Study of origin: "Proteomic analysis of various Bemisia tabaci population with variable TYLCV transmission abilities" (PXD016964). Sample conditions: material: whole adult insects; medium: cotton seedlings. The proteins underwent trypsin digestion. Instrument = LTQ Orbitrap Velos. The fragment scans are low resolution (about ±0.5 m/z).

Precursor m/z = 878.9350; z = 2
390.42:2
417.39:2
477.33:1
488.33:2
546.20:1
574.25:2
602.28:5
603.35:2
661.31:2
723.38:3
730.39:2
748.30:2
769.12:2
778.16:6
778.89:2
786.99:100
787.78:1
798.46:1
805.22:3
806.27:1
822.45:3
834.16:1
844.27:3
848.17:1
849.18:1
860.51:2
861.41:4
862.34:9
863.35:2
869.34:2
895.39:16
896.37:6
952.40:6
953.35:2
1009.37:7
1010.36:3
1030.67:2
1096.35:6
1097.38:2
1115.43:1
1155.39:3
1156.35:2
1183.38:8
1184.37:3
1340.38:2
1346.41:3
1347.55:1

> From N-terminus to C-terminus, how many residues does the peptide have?
18 amino acid residues.

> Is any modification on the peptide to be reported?
No, there is none to report.

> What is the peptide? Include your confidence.
1) IAPEYSSGGPPVNAGANR - confident, 99%

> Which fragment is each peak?
y16^2+	786.99
y9	895.39
b9	862.34
y13	1183.38
y11	1009.37
y12	1096.35
y10	952.40
y9 isotope	896.37
y6	602.28
y17^2+	822.45
b12	1155.39
b8	805.22
b9-18	844.27
y11 isotope	1010.36
y14	1346.41
y13 isotope	1184.37
y5	488.33
b9 isotope	863.35
y10 isotope	953.35
y12 isotope	1097.38
b12 isotope	1156.35
y6 isotope	603.35
b8 isotope	806.27
y14 isotope	1347.55